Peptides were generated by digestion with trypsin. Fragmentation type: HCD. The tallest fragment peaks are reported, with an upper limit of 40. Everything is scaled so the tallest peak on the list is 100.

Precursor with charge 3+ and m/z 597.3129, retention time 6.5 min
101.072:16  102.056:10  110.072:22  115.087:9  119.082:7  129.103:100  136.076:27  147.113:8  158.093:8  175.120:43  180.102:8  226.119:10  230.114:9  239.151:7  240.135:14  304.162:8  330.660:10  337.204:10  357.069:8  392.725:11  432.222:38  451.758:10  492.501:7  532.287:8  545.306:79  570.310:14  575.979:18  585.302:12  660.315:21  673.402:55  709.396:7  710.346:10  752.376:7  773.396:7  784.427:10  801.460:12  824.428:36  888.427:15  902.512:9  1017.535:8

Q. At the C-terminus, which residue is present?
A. The residue is arginine (R).

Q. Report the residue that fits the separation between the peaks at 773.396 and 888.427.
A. The peaks are 115.031 apart, matching aspartate (D) with residue mass 115.027.

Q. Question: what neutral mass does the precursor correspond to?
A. In daltons, 1788.917, from (m/z − 1.00728) × 3.

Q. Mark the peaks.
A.
* 175.120 = y(1)+
* 304.162 = y(2)+
* 432.222 = y(3)+
* 545.306 = y(4)+
* 673.402 = y(5)+
* 337.204 = y(5)++
* 801.460 = y(6)+
* 902.512 = y(7)+
* 451.758 = y(7)++
* 1017.535 = y(8)+
* 660.315 = b(5)+
* 330.660 = b(5)++
* 773.396 = b(6)+
* 888.427 = b(7)+
* 158.093 = y(1)-NH3+
* 784.427 = y(6)-NH3+
* 824.428 = b(7)-CH4SO+
* 575.979 = prec-CH4SO+++
* 230.114 = int TQ
* 101.072 = imm. Q
* 102.056 = imm. E

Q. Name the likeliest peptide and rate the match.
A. LM[+15.9949]RQDIDTQKIQER (99%)

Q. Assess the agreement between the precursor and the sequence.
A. Computed m/z 597.3124, giving +0.9 ppm error.